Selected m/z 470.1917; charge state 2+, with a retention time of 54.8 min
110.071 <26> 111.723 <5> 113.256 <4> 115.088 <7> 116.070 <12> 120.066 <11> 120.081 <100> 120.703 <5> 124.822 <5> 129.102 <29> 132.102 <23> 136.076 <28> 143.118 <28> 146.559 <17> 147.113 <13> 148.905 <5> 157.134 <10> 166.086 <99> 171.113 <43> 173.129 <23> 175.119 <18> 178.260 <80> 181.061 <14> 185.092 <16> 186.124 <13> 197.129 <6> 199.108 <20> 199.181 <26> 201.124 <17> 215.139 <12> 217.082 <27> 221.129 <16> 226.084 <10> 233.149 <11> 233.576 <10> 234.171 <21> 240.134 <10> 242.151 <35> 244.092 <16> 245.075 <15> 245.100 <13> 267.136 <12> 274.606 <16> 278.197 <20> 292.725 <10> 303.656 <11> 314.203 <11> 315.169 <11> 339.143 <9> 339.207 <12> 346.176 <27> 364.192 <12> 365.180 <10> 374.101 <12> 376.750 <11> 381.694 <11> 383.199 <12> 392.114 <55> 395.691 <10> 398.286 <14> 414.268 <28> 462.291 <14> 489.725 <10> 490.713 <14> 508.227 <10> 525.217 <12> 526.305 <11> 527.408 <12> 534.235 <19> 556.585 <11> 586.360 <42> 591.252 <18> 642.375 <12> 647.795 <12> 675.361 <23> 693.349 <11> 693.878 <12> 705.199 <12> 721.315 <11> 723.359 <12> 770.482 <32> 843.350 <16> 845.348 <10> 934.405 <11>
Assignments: 120.081 (immonium F) | 166.086 (y1) | 217.082 (a2) | 245.075 (b2) | 267.136 (y2) | 346.176 (y3-H2O) | 364.192 (y3) | 374.101 (b3-H2O) | 392.114 (b3)
First choice: DEM[Oxidation]PSPTF [0.98]
Modifications: oxidation on M3 | Calculated monoisotopic mass: 938.3691 Da | Matched intensity: 23% | Bond coverage: 5 of 7 | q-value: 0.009 | Protein match: Apolipoprotein C-II (APOC2, P02655) | Location: 29-36 | Species: Homo sapiens | Measured neutral mass: 938.369 Da

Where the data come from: This one is from Homo sapiens. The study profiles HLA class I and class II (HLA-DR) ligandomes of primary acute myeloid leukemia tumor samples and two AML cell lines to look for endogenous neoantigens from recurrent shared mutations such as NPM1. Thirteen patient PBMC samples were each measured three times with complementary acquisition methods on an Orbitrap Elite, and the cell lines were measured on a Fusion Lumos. Conditions of this sample: clinical group: acute myeloid leukemia; extract: HLA-bound peptides (immunoprecipitation). These are peptides measured without any protease digest. The fragments were produced by HCD.